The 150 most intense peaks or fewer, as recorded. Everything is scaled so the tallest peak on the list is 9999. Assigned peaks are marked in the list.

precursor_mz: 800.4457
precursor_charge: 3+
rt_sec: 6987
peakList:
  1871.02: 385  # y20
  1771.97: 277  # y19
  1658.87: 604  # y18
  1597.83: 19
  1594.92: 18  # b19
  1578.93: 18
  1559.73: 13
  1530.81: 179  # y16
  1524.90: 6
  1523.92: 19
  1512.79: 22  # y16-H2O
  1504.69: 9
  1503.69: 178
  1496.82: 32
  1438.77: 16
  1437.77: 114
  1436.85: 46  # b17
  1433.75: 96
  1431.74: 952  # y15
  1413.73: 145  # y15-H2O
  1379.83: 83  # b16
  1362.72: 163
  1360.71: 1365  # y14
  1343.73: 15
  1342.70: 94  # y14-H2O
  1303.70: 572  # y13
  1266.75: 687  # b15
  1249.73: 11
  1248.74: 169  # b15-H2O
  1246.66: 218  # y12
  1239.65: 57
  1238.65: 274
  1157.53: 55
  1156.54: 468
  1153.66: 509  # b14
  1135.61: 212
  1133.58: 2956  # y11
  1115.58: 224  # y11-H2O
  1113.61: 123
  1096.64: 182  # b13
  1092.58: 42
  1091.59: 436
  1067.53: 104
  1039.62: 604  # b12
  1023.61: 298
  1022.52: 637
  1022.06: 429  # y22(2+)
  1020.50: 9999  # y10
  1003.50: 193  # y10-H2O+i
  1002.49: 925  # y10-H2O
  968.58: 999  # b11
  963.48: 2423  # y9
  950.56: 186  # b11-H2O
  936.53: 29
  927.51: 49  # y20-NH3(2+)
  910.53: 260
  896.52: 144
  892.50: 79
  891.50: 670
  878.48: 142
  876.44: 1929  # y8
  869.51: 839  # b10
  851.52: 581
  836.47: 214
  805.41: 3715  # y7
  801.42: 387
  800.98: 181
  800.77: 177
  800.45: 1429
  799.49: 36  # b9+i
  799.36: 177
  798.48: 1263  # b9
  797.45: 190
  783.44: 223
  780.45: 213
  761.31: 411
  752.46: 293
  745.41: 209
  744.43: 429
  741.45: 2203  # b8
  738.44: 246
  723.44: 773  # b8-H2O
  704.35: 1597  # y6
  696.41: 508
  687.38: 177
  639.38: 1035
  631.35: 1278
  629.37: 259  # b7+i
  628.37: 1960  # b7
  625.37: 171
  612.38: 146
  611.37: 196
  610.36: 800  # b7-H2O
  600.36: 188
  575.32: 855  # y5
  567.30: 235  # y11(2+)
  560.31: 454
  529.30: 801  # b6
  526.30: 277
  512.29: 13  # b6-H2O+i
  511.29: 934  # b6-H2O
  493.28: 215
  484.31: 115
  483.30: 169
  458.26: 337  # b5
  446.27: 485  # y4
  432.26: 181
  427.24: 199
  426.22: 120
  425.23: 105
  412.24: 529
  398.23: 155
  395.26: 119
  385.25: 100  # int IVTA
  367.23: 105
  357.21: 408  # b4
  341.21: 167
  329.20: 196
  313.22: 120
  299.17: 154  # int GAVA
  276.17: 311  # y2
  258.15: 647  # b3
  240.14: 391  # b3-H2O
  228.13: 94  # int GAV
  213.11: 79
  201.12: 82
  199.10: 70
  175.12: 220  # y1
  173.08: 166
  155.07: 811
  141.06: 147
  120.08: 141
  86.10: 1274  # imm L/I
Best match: GSIVTAVIGAVAGGLLGSATEEGLTR
Estimated confidence: confident
Elemental formula: C103H179N29O36
Calculated monoisotopic mass: 2398.3068 Da
Backbone bonds with an ion: 22 of 25
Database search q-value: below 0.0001
Residues whose order the peaks leave open: G1-I3, G23-L24

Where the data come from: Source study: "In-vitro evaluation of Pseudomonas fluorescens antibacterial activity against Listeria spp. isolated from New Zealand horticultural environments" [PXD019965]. The analysed material came from Pseudomonas fluorescens. Conditions of this sample: material: cells; medium: BHI broth; time: 24 h growth; extract: whole-cell lysate, tryptic digest. Enzyme: trypsin. Source instrument: TripleTOF 6600.